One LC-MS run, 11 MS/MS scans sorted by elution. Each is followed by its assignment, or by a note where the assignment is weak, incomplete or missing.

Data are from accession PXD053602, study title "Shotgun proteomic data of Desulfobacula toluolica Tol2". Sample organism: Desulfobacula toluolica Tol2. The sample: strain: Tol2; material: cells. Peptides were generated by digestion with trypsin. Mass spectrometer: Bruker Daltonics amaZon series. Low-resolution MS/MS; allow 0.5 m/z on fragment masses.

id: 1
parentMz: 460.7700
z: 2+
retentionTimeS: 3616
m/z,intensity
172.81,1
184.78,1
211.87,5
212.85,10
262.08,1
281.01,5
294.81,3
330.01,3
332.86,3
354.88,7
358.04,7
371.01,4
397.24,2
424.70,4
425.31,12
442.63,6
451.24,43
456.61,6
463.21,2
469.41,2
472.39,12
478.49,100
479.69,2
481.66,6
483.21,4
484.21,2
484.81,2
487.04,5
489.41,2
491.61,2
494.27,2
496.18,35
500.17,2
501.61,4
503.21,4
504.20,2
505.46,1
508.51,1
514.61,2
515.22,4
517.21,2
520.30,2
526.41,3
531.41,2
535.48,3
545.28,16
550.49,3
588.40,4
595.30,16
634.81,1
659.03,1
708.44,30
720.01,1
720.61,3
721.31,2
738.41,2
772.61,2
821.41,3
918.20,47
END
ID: VLIVYASR 90%
Assignments: 354.88: y6 2+ | 425.31: b4 | 496.18: y4 | 588.40: b5 | 595.30: y5 | 708.44: y6 | 821.41: y7

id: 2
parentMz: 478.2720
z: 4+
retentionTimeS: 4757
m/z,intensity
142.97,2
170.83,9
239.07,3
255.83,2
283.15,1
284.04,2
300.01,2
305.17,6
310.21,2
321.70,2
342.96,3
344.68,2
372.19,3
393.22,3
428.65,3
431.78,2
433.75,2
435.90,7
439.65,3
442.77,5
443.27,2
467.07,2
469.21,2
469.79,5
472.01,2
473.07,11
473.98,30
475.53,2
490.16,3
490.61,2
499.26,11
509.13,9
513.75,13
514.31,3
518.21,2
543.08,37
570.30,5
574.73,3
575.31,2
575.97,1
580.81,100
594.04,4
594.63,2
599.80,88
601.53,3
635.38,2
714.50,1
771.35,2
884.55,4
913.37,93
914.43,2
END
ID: LGLTKEELLPQGHYIAK 99%
Assignments: 170.83: b2 | 342.96: y9 3+ | 442.77: b8 2+ | 473.07: b13 3+ | 473.98: precursor-H2O 4+ | 499.26: b9 2+ | 513.75: y9 2+ | 543.08: y14 3+ | 570.30: y10 2+ | 580.81: y15 3+ | 599.80: y16 3+ | 884.55: b8 | 913.37: y8 | 914.43: y8 isotope

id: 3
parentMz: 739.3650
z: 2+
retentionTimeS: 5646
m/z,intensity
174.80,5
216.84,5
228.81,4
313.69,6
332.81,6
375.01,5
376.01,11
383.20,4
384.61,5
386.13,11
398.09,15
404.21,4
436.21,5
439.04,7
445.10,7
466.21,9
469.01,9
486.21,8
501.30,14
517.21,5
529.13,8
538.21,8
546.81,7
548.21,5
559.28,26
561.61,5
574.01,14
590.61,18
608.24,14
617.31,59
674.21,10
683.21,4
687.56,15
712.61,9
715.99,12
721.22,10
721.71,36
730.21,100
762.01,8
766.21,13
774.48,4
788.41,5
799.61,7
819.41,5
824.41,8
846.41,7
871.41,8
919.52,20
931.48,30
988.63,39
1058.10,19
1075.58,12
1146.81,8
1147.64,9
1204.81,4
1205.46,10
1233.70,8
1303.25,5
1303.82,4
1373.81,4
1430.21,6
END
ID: IMSASGPFQGDLVR 99%
Assignments: 466.21: y8 2+ | 538.21: y10 2+ | 559.28: y5 | 574.01: y11 2+ | 617.31: y12 2+ | 687.56: y6 | 730.21: precursor-H2O 2+ | 919.52: b9 | 931.48: y8 | 988.63: y9 | 1075.58: y10 | 1146.81: y11 | 1204.81: b12 | 1233.70: y12 | 1303.82: b13

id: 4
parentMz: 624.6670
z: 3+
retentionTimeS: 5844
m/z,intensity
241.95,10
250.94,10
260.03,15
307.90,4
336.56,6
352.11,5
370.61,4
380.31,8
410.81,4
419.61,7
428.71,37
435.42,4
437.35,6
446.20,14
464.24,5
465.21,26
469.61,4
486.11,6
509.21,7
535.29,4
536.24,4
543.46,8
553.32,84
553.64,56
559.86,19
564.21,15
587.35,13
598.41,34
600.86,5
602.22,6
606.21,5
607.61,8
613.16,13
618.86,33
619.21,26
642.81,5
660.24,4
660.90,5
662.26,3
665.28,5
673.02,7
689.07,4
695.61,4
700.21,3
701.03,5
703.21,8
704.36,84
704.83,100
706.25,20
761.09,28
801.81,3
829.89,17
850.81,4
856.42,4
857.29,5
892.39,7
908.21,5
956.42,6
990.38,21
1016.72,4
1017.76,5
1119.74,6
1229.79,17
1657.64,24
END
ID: LTHLPIIIDPSHATGMR 99%
Assignments: 352.11: b3 | 380.31: y7 2+ | 428.71: y8 2+ | 446.20: y4-H2O | 464.24: y4 | 465.21: b4 | 486.11: y9 2+ | 535.29: y5 | 553.32: y15 3+ | 587.35: y16 3+ | 600.86: b11 2+ | 618.86: precursor-H2O 3+ | 704.36: y13 2+ | 761.09: y14 2+ | 829.89: y15 2+ | 856.42: y8 | 1016.72: b9 | 1657.64: y15

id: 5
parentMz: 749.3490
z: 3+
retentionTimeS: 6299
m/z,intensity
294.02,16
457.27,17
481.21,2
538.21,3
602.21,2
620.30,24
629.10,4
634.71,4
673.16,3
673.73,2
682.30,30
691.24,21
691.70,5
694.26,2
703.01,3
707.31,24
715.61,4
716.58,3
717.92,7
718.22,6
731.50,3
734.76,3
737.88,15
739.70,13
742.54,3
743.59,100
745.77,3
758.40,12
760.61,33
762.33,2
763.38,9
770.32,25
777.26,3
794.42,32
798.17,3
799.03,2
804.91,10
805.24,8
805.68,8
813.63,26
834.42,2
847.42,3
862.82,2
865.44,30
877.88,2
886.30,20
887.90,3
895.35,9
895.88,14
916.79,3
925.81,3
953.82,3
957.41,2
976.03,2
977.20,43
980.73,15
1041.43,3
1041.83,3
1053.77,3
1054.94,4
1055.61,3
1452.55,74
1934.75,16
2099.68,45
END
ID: HSIYYDTETGTLASSYYFK 99%
Assignments: 294.02: y2 | 457.27: y3 | 602.21: y4-H2O | 620.30: y4 | 634.71: b11 2+ | 682.30: b12-H2O 2+ | 691.24: b12 2+ | 707.31: y5 | 717.92: b13-H2O 2+ | 743.59: precursor-H2O 3+ | 770.32: b14 2+ | 777.26: y6-NH3 | 794.42: y6 | 804.91: b15-H2O 2+ | 813.63: b15 2+ | 847.42: y7-H2O | 865.44: y7 | 886.30: b16-H2O 2+ | 895.88: b16 2+ | 977.20: b17 2+ | 1041.43: b18-H2O 2+ | 1054.94: y18 2+ | 1452.55: b13 | 1934.75: b17-H2O | 2099.68: b18

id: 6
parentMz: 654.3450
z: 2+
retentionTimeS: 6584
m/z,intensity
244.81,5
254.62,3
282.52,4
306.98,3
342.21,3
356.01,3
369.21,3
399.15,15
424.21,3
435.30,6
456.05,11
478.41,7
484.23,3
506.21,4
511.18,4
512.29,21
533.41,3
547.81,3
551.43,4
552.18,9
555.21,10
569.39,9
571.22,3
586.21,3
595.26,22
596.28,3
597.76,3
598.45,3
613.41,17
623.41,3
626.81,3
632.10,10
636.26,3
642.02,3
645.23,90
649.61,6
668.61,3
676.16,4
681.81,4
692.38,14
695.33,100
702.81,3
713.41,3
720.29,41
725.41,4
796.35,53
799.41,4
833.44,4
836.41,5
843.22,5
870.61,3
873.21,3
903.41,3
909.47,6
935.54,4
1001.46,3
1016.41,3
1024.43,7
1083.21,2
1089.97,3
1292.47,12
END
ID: LGIDLTPSGFC(+57.02)K 99%
Assignments: 399.15: b4 | 484.23: a5 | 511.18: y4 | 512.29: b5 | 569.39: y10 2+ | 595.26: b6-H2O | 596.28: b6-H2O isotope | 597.76: y11 2+ | 613.41: b6 | 645.23: precursor-H2O 2+ | 692.38: b7-H2O | 695.33: y6 | 796.35: y7 | 836.41: b9-H2O | 909.47: y8 | 1001.46: b10 | 1024.43: y9

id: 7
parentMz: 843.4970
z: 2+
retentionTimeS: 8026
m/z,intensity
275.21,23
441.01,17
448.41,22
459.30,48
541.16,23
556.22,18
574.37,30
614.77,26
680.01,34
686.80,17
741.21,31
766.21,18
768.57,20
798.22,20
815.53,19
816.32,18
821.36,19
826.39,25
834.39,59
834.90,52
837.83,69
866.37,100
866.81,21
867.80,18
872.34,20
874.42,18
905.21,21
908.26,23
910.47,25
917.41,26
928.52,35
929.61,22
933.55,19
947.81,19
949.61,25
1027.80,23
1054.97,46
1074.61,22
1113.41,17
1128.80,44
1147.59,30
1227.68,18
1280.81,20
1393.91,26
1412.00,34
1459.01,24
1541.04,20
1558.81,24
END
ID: LSEEVTVLIQDALKK 95%
Assignments: 275.21: y2 | 459.30: b4 or y4 | 574.37: y5 | 614.77: y11 2+ | 815.53: y7 | 834.39: precursor-H2O 2+ | 928.52: y8 | 929.61: y8 isotope | 1027.80: y9 | 1128.80: y10 | 1227.68: b11 or y11 | 1280.81: b12-H2O | 1393.91: b13-H2O | 1412.00: b13

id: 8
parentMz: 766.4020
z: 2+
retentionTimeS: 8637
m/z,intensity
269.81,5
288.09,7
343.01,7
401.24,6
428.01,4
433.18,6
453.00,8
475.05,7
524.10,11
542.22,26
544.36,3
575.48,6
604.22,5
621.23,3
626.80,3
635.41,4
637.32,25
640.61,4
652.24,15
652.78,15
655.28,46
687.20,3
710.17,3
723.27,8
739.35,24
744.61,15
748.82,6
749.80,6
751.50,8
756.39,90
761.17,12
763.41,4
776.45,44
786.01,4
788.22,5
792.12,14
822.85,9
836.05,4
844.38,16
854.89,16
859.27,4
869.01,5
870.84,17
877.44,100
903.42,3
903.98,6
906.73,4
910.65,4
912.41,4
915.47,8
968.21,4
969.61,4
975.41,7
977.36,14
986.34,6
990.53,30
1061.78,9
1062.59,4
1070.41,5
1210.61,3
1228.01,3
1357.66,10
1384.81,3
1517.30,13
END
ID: DLNQALTPYDILR 99%
Assignments: 288.09: y2 | 343.01: b3 | 401.24: y3 | 524.10: b5-H2O | 542.22: b5 | 637.32: b6-H2O | 652.24: y11 2+ | 655.28: b6 | 739.35: b7-NH3 | 756.39: b7 | 776.45: y6 | 877.44: y7 | 990.53: y8 | 1357.66: b12

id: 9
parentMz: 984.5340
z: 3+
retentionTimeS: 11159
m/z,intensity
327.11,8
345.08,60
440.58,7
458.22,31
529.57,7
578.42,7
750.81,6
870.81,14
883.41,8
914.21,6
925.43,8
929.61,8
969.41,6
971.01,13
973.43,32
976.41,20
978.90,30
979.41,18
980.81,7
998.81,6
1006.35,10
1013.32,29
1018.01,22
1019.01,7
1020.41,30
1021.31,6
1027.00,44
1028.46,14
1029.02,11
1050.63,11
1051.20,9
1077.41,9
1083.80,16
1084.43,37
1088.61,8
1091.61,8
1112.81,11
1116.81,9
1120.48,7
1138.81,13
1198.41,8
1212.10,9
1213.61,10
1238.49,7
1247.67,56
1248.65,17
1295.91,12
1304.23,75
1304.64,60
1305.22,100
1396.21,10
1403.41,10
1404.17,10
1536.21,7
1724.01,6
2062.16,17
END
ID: NHPVTGQGLPGLGTAVLVNLINEAGALPTK 90%
Assignments: 327.11: y3-H2O | 345.08: y3 | 458.22: y4 | 750.81: b16 2+ | 883.41: y9-NH3 | 973.43: a10 | 976.41: y20 2+ | 1013.32: y10 | 1018.01: b21-NH3 2+ or b21-H2O 2+ | 1027.00: b21 2+ | 1083.80: b22 2+ | 1212.10: b25 2+ | 1238.49: b26-H2O 2+ | 1247.67: b26 2+ | 1295.91: b27-NH3 2+ | 1304.23: b27 2+ | 1403.41: b29 2+ | 1724.01: y17

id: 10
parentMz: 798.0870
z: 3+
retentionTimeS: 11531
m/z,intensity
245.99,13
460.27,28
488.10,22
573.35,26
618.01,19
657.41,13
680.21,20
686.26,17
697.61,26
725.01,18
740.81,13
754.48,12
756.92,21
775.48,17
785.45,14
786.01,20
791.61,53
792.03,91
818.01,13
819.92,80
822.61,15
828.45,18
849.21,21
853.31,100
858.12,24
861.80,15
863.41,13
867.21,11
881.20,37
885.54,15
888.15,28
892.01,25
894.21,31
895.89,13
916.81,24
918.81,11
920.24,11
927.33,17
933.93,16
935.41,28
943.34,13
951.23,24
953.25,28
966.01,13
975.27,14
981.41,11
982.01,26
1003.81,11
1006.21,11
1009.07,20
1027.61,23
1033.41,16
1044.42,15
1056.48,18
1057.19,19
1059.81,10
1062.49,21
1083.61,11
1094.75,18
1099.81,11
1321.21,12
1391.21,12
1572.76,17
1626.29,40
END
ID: unknown

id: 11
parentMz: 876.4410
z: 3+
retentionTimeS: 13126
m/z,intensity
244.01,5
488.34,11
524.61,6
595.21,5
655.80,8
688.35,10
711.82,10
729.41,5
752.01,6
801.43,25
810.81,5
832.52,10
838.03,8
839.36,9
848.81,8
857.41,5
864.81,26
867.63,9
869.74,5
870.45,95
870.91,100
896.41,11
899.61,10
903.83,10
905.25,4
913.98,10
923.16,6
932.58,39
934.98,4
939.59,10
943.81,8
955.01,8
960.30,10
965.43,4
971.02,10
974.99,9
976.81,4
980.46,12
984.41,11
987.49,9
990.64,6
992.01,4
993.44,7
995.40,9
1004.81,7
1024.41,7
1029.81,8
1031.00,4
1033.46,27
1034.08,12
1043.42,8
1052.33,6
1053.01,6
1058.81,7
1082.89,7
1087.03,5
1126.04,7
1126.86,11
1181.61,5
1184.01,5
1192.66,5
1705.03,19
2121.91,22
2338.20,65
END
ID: C(+57.02)ESSVSILESILEHEILSIPFPK 99%
Assignments: 244.01: y2 | 488.34: y4 | 655.80: y11 2+ | 688.35: y6 | 711.82: y12 2+ | 801.43: y7 | 848.81: b15-H2O 2+ or b15-NH3 2+ | 857.41: b15 2+ | 867.63: y15-H2O 2+ | 870.45: precursor-H2O 3+ | 896.41: y8-H2O | 913.98: b16 2+ | 932.58: y16 2+ | 980.46: y17-H2O 2+ | 987.49: b9-H2O | 1033.46: y18 2+ | 1043.42: y9 | 1082.89: y19 2+ | 1126.04: y20 2+ | 1192.66: b21 2+ | 2121.91: b19-H2O | 2338.20: y21